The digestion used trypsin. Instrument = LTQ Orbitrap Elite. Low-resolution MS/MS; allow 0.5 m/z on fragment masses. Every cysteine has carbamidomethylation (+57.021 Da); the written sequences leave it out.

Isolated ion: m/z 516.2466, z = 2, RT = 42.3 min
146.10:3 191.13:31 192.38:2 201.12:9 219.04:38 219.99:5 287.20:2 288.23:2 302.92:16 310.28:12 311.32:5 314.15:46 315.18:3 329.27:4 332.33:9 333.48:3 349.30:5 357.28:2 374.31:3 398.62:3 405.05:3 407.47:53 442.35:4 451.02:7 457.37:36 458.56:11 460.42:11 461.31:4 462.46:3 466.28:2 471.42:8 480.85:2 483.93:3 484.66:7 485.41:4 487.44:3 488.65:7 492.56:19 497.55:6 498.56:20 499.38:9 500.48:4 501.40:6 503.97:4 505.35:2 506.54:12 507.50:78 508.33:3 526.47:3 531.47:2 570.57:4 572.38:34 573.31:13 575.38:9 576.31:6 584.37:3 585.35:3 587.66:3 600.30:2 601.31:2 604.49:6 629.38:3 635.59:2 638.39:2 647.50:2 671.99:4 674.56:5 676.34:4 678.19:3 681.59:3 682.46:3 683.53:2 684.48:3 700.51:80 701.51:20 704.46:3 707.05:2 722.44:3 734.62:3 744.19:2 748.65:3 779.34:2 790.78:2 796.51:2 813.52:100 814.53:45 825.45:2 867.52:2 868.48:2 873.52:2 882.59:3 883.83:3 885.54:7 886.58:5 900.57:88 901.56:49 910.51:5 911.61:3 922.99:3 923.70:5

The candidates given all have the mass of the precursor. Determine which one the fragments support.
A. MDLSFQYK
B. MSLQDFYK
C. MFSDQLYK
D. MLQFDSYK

The peptide is MSLQDFYK (B). Matched b and y ions: 7 for A, 14 for B, 7 for C and 6 for D.

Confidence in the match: 0.99
Ions assigned:
* 310.28 = y2
* 457.37 = y3
* 572.38 = y4
* 700.51 = y5
* 813.52 = y6
* 407.47 = y6++
* 900.57 = y7
* 332.33 = b3
* 460.42 = b4
* 575.38 = b5
* 722.44 = b6
* 885.54 = b7
* 682.46 = y5-H2O
* 796.51 = y6-NH3
* 882.59 = y7-H2O
* 201.12 = b2-H2O
* 442.35 = b4-H2O
* 704.46 = b6-H2O
* 867.52 = b7-H2O
* 868.48 = b7-NH3
* 191.13 = a2
* 507.50 = parent-H2O++
* 458.56 = y3 iso1
* 461.31 = b4 iso1
* 573.31 = y4 iso1
* 701.51 = y5 iso1
* 814.53 = y6 iso1
* 886.58 = b7 iso1
* 901.56 = y7 iso1